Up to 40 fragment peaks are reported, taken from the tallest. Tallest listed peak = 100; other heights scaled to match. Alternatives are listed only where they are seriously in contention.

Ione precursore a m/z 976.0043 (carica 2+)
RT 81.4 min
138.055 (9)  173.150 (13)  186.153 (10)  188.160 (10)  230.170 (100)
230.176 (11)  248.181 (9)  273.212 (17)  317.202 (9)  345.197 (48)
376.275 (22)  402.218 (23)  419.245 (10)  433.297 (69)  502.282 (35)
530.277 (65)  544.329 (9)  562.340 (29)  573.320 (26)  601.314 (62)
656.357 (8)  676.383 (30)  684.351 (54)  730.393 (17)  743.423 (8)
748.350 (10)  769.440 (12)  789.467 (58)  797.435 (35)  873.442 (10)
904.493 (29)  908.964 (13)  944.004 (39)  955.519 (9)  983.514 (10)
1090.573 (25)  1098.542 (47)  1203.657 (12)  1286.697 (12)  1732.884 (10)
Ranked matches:
- [TMT6plex]-DGQAM[Oxidation]LWDLNEGK[TMT6plex] (confidence 99%)
Molecular formula: C79[13C]8H137N19[15N]2O27S; Precursor error: +0.9 ppm; Matched intensity: 83%; Cleavages seen: 12 of 12; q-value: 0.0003; Source protein: Small ribosomal subunit protein RACK1 (RACK1, P63244); Location: 213-225; Taxon: Homo sapiens; Observed mass: 1949.994 Da
Assigned peaks:
138.055 (9) [unassigned]  173.150 (13) [unassigned]  186.153 (10) [unassigned]  188.160 (10) [unassigned]  230.170 (100) [intact tag]
230.176 (11) [unassigned]  248.181 (9) [unassigned]  273.212 (17) [unassigned]  317.202 (9) [a(1)]  345.197 (48) [b(1)]
376.275 (22) [y(1)]  402.218 (23) [b(2)]  419.245 (10) [unassigned]  433.297 (69) [y(2)]  502.282 (35) [a(3)]
530.277 (65) [b(3)]  544.329 (9) [y(3)-H2O]  562.340 (29) [y(3)]  573.320 (26) [a(4)]  601.314 (62) [b(4)]
656.357 (8) [unassigned]  676.383 (30) [y(4)]  684.351 (54) [b(5)-CH4SO]  730.393 (17) [unassigned]  743.423 (8) [unassigned]
748.350 (10) [b(5)]  769.440 (12) [unassigned]  789.467 (58) [y(5)]  797.435 (35) [b(6)-CH4SO]  873.442 (10) [unassigned]
904.493 (29) [y(6)]  908.964 (13) [unassigned]  944.004 (39) [p-CH4SO²⁺]  955.519 (9) [unassigned]  983.514 (10) [b(7)-CH4SO]
1090.573 (25) [y(7)]  1098.542 (47) [b(8)-CH4SO]  1203.657 (12) [y(8)]  1286.697 (12) [y(9)-CH4SO]  1732.884 (10) [unassigned]

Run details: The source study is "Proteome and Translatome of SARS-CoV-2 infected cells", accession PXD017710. Source species: Homo sapiens. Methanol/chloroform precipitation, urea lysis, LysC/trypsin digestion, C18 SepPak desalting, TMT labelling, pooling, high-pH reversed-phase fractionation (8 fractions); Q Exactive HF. Experimental condition: run type: fraction series; material: cells; fraction: 4. The protease used was trypsin. Spectra were acquired by HCD fragmentation; the instrument was Q Exactive HF.